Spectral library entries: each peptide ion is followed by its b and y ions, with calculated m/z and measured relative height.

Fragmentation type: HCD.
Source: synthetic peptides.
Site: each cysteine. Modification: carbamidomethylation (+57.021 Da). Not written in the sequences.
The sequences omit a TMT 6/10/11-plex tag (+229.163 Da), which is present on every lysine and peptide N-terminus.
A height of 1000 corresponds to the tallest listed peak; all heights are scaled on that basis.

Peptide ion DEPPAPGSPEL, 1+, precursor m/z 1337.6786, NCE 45
261.14 [20] <y2>
345.20 [1000] <b1>
358.20 [180] <y3>
445.23 [20] <y4>
474.24 [390] <b2>
571.29 [350] <b3>
599.30 [40] <y6>
668.35 [40] <b4>
739.38 [30] <b5>

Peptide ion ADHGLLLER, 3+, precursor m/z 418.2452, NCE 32
175.12 [360] <y1>
265.67 [10] <y4 2+>
277.15 [970] <b3 2+>
301.21 [40] <b1>
304.16 [100] <y2>
305.66 [1000] <b4 2+>
362.20 [210] <b5 2+>
416.23 [830] <b2>
417.25 [520] <y3>
418.75 [80] <b6 2+>
419.25 [80] <y7 2+>
475.29 [30] <b7 2+>
530.33 [720] <y4>
553.29 [80] <b3>
610.31 [250] <b4>
643.41 [240] <y5>
700.44 [420] <y6>
723.40 [50] <b5>

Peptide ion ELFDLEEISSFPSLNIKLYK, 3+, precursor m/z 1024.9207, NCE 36
359.21 [420] <b1>
376.28 [400] <y1>
472.30 [340] <b2>
505.34 [120] <y4 2+>
539.34 [290] <y2>
561.89 [110] <y5 2+>
618.91 [190] <y6 2+>
619.37 [290] <b3>
652.42 [290] <y3>
675.45 [110] <y7 2+>
734.39 [970] <b4>
767.49 [950] <y9 2+>
841.03 [150] <y10 2+>
847.48 [480] <b5>
884.54 [160] <y11 2+>
928.06 [210] <y12 2+>
976.52 [580] <b6>
984.60 [120] <y13 2+>
1009.68 [360] <y4>
1049.12 [50] <y14 2+>
1105.56 [1000] <b7>
1113.64 [110] <y15 2+>
1122.77 [130] <y5>
1170.18 [140] <y16 2+>
1211.17 [90] <b17 2+>
1218.65 [430] <b8>
1227.70 [40] <y17 2+>
1236.81 [270] <y6>
1301.23 [80] <y18 2+>
1305.68 [120] <b9>
1349.89 [50] <y7>
1392.71 [80] <b10>
1436.92 [100] <y8>
1533.98 [580] <y9>
1539.78 [50] <b11>
1768.08 [40] <y11>
1855.11 [70] <y12>

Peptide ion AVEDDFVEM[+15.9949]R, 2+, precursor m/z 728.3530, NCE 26
175.12 [220] <y1>
301.21 [270] <b1>
322.15 [410] <y2>
400.28 [160] <b2>
451.20 [20] <y3>
529.32 [170] <b3>
550.27 [10] <y4>
644.35 [520] <b4>
697.33 [500] <y5>
759.37 [1000] <b5>
812.36 [240] <y6>
906.44 [260] <b6>
927.39 [70] <y7>
1005.51 [330] <b7>
1056.43 [70] <y8>
1134.55 [620] <b8>
1155.50 [100] <y9>
1281.59 [60] <b9>

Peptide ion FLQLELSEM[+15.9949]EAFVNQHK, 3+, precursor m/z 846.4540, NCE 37
257.17 [151] <y2 2+>
376.28 [833] <y1>
377.24 [151] <b1>
378.22 [151] <y4 2+>
427.76 [106] <y5 2+>
490.32 [197] <b2>
501.29 [76] <y6 2+>
513.33 [667] <y2>
536.81 [61] <y7 2+>
618.38 [500] <b3>
641.39 [182] <y3>
731.47 [394] <b4>
755.44 [606] <y4>
854.50 [318] <y5>
860.51 [1000] <b5>
973.59 [606] <b6>
1001.57 [242] <y6>
1060.62 [258] <b7>
1072.61 [151] <y7>
1189.67 [242] <b8>
1201.65 [61] <y8>
1336.70 [15] <b9>
1465.74 [30] <b10>

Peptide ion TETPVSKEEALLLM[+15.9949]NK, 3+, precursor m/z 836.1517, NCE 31
376.28 [200] <y1>
460.26 [400] <b2>
490.32 [200] <y2>
561.31 [200] <b3>
637.35 [200] <y3>
665.88 [200] <b8 2+>
730.41 [600] <b9 2+>
750.44 [400] <y4>
765.92 [600] <b10 2+>
822.47 [1000] <b11 2+>
863.52 [200] <y5>
879.01 [1000] <b12 2+>
935.55 [600] <b13 2+>
973.57 [200] <y13 2+>
1176.69 [600] <y8>

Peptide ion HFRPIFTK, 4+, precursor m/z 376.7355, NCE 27
184.12 [20] <b1 2+>
239.17 [30] <y2 2+>
294.18 [30] <b5 3+>
335.70 [40] <b3 2+>
343.21 [10] <b6 3+>
367.23 [20] <b1>
376.28 [1000] <y1>
376.89 [10] <b7 3+>
384.23 [40] <b4 2+>
440.77 [620] <b5 2+>
477.32 [280] <y2>
514.30 [260] <b2>
569.35 [10] <y7 2+>
624.39 [20] <y3>

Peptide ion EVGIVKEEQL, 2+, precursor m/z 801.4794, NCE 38
359.21 [1000] <b1>
458.28 [450] <b2>
515.30 [380] <b3>
542.86 [280] <b6 2+>
572.84 [110] <y8 2+>
607.38 [390] <b7 2+>
628.39 [460] <b4>
671.90 [660] <b8 2+>
727.46 [400] <b5>
735.93 [500] <b9 2+>
875.50 [290] <y5>
974.57 [260] <y6>
1087.66 [90] <y7>
1144.68 [290] <y8>
1243.75 [250] <y9>
1342.80 [80] <b8>

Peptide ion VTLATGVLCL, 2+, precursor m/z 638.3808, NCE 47
132.10 [110] <y1>
292.13 [420] <y2>
329.24 [540] <b1>
430.29 [760] <b2>
543.37 [1000] <b3>
614.41 [740] <b4>
715.46 [460] <b5>
772.48 [970] <b6>
871.55 [170] <b7>